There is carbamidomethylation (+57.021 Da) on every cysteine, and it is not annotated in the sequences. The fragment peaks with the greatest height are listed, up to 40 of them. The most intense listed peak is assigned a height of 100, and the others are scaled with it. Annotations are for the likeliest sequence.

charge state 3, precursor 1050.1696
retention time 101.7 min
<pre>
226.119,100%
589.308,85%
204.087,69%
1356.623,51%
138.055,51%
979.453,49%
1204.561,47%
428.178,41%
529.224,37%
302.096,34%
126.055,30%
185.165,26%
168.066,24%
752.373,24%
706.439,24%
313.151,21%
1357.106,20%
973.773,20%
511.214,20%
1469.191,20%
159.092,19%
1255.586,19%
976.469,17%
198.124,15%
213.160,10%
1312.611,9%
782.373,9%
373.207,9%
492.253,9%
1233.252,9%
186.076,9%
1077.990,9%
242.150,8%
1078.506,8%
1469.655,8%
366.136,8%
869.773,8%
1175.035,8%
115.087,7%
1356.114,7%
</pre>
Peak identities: y4 492.25, y5 589.31, y6 752.37, y8 976.47, y18^2 1077.99, y21^2 1204.56, y24^2 1356.11, y26^3 979.45, b2 213.16, a2 185.17, int PQS 313.15, int PQSD 428.18, int PQSDT 529.22, imm(W) 159.09
Putative IDs:
1. VLPQSDTPGVSILDMCSSWVSHYPPGYR (probable, 90%)
Modified residues: only the fixed ones | Elemental formula: C140H210N36O43S2 | Mass error: +2.4 ppm | Bond coverage: 8 of 27 | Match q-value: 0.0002 | Precursor neutral mass: 3147.487 Da | Residues the ladder does not order: V1-L2, P3-Q4, S5-T7, P8-V10, S11-V20, S21-H22, P25-R28

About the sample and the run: Sample: Arabidopsis thaliana. The digestion used trypsin. The spectra come from Q Exactive HF, and fragmentation was by HCD.